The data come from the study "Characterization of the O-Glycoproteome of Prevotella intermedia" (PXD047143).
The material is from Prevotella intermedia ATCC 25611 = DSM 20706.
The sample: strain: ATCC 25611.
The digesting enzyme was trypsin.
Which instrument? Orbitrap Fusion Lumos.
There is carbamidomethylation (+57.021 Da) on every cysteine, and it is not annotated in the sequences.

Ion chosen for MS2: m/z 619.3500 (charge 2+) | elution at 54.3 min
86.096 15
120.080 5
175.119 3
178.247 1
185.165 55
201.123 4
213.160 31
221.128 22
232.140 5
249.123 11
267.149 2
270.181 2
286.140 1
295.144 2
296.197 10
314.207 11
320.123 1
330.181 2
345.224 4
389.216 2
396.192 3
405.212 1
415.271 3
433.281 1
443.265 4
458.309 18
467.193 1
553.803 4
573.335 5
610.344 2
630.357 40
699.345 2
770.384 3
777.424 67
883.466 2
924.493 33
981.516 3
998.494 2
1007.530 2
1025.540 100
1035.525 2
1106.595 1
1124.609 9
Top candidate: IVTFFGDILGR (near certain, 99%)
Formula: C59H92N14O15; Monoisotopic mass: 1236.6867 Da; Matched intensity: 95%; Backbone bonds with an ion: 10 of 10; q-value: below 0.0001; Measured neutral mass: 1236.685 Da; Order not fixed by the main ion series: none
Explained peaks:
* 175.119 = y1
* 232.140 = y2
* 345.224 = y3
* 458.309 = y4
* 573.335 = y5
* 630.357 = y6
* 777.424 = y7
* 389.216 = y7++
* 924.493 = y8
* 1025.540 = y9
* 1124.609 = y10
* 213.160 = b2
* 314.207 = b3
* 1007.530 = y9-H2O
* 1106.595 = y10-H2O
* 553.803 = y10-H2O++
* 296.197 = b3-H2O
* 443.265 = b4-H2O
* 185.165 = a2
* 610.344 = parent-H2O++
* 201.123 = int. VT
* 221.128 = int. TF-CO
* 249.123 = int. TF
* 267.149 = int. FF-CO
* 286.140 = int. GDI
* 295.144 = int. FF
* 320.123 = int. FGD
* 396.192 = int. TFF
* 467.193 = int. FFGD
* 86.096 = imm L/I
* 120.080 = imm F
Probably co-isolated: AGLDLAFNFGSK, 2+, precursor 620.32. Ions: y6 699.345, y7 770.384, y8 883.466, y9 998.494